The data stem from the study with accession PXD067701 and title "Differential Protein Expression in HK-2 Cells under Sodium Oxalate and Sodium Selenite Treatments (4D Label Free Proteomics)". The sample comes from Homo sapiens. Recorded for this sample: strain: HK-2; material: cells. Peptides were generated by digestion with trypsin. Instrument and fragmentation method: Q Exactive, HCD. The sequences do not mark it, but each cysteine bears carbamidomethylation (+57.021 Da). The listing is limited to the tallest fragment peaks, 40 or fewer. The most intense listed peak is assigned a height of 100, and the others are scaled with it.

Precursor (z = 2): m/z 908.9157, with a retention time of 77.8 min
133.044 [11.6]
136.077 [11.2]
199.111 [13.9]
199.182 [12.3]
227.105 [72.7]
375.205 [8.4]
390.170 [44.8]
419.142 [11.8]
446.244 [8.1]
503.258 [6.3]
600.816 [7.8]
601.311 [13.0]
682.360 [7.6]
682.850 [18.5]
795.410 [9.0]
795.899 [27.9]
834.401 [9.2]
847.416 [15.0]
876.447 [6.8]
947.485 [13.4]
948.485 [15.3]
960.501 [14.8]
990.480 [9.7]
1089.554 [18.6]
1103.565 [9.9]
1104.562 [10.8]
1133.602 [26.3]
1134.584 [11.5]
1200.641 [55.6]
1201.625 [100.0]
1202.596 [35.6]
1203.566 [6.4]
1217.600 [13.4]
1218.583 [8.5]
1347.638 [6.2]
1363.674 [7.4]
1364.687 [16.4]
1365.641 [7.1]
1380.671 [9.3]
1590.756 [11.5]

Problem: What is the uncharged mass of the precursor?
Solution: The value is 1815.817 Da, the product of (m/z − 1.00728) and 2.

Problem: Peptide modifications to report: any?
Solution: Nope.

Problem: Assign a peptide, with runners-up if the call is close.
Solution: EFCYQELCQLAAER
Confidence: 99%
Next best: -

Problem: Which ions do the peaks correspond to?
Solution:
y3	375.205
y4	446.244
y7	847.416
y8	960.501
y9	1089.554
y10	1217.600
y11	1380.671
b3-18	419.142
imm C(cam)	133.044
imm Y	136.077